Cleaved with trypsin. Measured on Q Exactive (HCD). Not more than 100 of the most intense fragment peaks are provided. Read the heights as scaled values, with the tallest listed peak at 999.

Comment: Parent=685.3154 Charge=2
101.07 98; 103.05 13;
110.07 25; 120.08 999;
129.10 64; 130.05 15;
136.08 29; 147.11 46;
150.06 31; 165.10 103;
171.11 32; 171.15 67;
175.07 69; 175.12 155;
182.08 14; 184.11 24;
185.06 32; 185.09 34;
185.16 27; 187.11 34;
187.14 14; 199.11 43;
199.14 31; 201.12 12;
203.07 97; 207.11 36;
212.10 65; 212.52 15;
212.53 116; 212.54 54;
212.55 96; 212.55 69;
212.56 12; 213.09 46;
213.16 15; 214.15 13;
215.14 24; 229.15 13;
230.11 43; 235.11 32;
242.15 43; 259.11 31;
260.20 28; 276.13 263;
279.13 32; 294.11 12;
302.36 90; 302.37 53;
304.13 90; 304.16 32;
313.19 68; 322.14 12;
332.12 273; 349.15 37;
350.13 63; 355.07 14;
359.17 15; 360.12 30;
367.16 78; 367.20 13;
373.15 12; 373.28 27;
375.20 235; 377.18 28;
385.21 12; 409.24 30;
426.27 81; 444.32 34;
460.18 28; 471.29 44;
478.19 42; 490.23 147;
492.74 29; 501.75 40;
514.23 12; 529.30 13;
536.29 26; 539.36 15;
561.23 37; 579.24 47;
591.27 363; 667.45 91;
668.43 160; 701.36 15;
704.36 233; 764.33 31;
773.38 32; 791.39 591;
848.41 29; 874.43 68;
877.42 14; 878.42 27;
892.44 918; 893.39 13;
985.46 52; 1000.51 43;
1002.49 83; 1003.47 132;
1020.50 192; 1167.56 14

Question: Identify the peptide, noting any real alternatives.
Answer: DSFQTSLTDAER
Probability correct: 99%

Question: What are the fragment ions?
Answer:
| m/z | ion |
|---|---|
| 120.08 | imm. F |
| 892.44 | y8 |
| 791.39 | y7 |
| 591.27 | y5 |
| 332.12 | b3-H2O |
| 276.13 | FQ internal |
| 375.20 | y3 |
| 704.36 | y6 |
| 1020.50 | y9 |
| 175.12 | y1 |
| 490.23 | y4 |
| 1003.47 | y9-NH3 |
| 101.07 | imm. Q |
| 203.07 | b2 |
| 1002.49 | y9-H2O |
| 175.07 | a2 |
| 874.43 | y8-H2O |
| 212.10 | QT-H2O internal |
| 350.13 | b3 |
| 579.24 | b5 |
| 230.11 | QT internal |
| 478.19 | b4 |
| 501.75 | y9-H2O²⁺ |
| 561.23 | b5-H2O |
| 207.11 | SF-CO internal |
| 185.06 | b2-H2O |
| 304.16 | y2 |
| 773.38 | y7-H2O |
| 235.11 | SF internal |
| 460.18 | b4-H2O |
| 377.18 | FQT internal |
| 215.14 | LT internal |
| 359.17 | FQT-H2O internal |
| 1167.56 | y10 |
| 187.14 | LT-CO internal |
| 201.12 | SL internal |
| 322.14 | a3 |